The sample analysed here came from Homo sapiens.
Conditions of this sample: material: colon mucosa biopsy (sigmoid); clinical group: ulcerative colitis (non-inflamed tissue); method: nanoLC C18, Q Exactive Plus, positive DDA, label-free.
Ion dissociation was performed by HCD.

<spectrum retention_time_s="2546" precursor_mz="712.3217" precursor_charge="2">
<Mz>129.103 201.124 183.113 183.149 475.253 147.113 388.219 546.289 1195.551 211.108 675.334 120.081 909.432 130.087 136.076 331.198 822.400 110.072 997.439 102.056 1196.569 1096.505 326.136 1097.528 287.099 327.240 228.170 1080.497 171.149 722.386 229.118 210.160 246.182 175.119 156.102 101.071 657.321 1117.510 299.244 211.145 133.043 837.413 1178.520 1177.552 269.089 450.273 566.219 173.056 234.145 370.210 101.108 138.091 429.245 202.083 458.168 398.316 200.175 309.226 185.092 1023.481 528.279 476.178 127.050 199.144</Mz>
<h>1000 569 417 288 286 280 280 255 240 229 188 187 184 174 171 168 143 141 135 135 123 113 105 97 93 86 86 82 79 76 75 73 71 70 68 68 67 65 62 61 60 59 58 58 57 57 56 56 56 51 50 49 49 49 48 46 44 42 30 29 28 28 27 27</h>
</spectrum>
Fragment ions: 147.113 -> y(1); 234.145 -> y(2); 331.198 -> y(3); 388.219 -> y(4); 475.253 -> y(5); 546.289 -> y(6); 675.334 -> y(7); 822.400 -> y(8); 909.432 -> y(9); 1023.481 -> y(10); 1080.497 -> y(11); 229.118 -> b(2); 129.103 -> y(1)-H2O; 130.087 -> y(1)-NH3; 370.210 -> y(4)-H2O; 528.279 -> y(6)-H2O; 657.321 -> y(7)-H2O; 211.108 -> b(2)-H2O; 326.136 -> b(3)-H2O; 102.056 -> a(1); 201.124 -> a(2); 173.056 -> int. DG; 185.092 -> int. PS; 202.083 -> int. NS; 287.099 -> int. DGN; 101.108 -> Imm-K; 120.081 -> Imm-F
Likeliest peptide: EVDGNSFEASGPSK
Confidence: secure, 99%
Modifications: none
Molecular formula: C59H90N16O25
Monoisotopic mass: 1422.6263 Da
Precursor error: +1.8 ppm
Explained intensity: 59%
From protein: Interleukin enhancer-binding factor 3 (ILF3, Q12906)
Location: 437-450
Observed mass: 1422.629 Da
Order not shown by the fragments: E1-V2